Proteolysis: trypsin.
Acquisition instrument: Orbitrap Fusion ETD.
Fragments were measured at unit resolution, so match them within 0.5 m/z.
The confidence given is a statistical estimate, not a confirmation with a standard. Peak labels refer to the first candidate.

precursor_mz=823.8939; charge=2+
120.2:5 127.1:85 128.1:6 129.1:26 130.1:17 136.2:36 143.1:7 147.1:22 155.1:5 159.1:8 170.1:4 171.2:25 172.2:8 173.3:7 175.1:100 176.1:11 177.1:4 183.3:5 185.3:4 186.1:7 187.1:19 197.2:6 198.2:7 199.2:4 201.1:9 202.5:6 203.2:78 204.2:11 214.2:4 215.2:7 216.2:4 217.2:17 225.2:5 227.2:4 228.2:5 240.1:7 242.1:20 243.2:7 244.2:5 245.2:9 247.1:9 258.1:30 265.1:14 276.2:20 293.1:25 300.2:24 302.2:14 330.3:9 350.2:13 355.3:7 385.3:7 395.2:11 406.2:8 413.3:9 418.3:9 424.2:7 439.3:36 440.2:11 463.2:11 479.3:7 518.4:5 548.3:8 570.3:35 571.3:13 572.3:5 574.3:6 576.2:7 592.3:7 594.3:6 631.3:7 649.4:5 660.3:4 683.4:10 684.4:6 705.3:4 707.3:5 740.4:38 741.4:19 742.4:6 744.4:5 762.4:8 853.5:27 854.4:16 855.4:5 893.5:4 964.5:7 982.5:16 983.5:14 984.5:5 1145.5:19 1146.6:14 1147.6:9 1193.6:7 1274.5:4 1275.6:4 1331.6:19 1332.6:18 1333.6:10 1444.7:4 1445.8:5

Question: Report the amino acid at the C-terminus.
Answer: Lysine (K)

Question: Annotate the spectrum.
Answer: y1 +K (147.1), y2 +E (276.2), y3 +Y (439.3), y4 +M (570.3), y5 +L (683.4), y6 +G (740.4), y7 +L (853.5), y8 +E (982.5), y9 +Y (1145.5), y10 +E (1274.5), y11 +G (1331.6), y12 +L (1444.7), b2 +AM (203.2), y1-H2O (129.1), y2-H2O (258.1), y7-H2O(2+) (418.3), b2-NH3 (186.1), b4-H2O (355.3), a2 (175.1), imm Y (136.2), y3 iso1 (440.2), y4 iso1 (571.3), y6 iso1 (741.4), y7 iso1 (854.4), y9 iso1 (1146.6), y11 iso1 (1332.6)

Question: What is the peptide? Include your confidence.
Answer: AMLGEYELGLMYEK (confident, 99%)

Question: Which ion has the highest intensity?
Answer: Identity of m/z 175.1: a2 - the first 2 residues (AM), charge 1+, minus CO.

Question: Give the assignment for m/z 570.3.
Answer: m/z 570.3: y4, the last 4 residues (MYEK), charge 1+.

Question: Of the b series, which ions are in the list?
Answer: b2.

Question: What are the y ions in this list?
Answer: y1, y2, y3, y4, y5, y6, y7, y8, y9, y10, y11 and y12.